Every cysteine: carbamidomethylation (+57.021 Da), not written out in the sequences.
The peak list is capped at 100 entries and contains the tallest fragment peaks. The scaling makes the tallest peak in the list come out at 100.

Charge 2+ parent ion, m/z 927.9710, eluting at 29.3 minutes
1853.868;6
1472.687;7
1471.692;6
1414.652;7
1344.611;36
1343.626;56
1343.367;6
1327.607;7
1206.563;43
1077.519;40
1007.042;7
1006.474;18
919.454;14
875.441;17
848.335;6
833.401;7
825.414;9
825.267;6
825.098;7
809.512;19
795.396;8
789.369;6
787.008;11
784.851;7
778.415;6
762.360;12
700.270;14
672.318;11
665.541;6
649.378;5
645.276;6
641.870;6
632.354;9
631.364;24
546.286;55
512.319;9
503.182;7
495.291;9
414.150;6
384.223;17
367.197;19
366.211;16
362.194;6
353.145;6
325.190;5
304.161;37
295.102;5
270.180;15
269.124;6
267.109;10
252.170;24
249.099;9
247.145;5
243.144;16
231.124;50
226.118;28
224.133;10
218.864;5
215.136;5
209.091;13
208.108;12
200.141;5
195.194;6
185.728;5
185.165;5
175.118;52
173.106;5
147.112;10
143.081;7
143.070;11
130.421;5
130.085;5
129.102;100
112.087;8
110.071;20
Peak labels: [(147.112, "y1"), (1006.474, "y9"), (1077.519, "y10"), (1206.563, "y11"), (1343.626, "y12"), (672.318, "y12^2+"), (200.141, "b2"), (512.319, "b5"), (649.378, "b6"), (778.415, "b7"), (129.102, "y1-H2O"), (130.085, "y1-NH3"), (495.291, "b5-NH3"), (631.364, "b6-H2O"), (632.354, "b6-NH3"), (919.454, "precursor-NH3^2+"), (110.071, "imm(H)")]
Suggested sequence: AKQALHEAVEM[Oxidation]DQAIGK
Est. probability: 0.90
Chemical formula: C78H131N23O27S; Theoretical neutral mass: 1853.9305 Da; Matched intensity: 35%; Bonds covered: 6 of 16; Observed mass: 1853.927 Da; Residues whose order the peaks leave open: A1-K2, Q3-L5, V9-G16

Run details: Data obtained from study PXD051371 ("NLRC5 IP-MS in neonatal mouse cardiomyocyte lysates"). The sample was taken from Mus musculus. Digestion of the proteins employed trypsin. Instrument: Q Exactive HF (fragmentation by HCD).